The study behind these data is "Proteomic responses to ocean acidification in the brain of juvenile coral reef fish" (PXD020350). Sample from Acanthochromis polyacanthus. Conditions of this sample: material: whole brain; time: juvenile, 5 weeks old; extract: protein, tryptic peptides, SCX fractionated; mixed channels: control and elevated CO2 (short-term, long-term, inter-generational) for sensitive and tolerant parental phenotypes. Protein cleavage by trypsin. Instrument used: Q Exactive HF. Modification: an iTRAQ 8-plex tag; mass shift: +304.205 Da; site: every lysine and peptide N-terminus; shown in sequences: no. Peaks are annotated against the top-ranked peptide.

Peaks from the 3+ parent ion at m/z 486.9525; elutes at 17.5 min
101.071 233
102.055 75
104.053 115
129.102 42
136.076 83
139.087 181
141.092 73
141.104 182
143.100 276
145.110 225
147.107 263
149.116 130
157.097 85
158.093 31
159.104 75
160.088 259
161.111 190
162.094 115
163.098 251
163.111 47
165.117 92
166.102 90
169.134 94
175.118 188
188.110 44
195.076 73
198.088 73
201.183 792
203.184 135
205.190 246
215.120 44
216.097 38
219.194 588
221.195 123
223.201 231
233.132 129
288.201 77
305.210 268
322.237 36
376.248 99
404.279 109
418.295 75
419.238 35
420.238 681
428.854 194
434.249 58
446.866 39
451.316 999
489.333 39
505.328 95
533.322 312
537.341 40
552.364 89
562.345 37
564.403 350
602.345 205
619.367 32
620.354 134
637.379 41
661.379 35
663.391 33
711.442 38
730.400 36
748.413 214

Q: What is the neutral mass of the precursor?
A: Using (m/z − 1.00728) × 3, the mass is 1457.836 Da.

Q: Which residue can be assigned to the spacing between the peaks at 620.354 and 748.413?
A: gap=128.059; residue=glutamine (Q); residue mass=128.059

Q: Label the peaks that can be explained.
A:
imm. Q	101.071
imm. M	104.053
cleaved tag	305.210
b1	420.238
y1	451.316
a2	505.328
b2	533.322
y2	564.403
b3-H2O	602.345
b3	620.354
y3	711.442
b4-H2O	730.400
b4	748.413

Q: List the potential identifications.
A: DLSQM[+15.9949]LK, 99%

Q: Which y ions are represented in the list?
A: y1, y2 and y3.

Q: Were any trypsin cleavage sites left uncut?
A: There are none.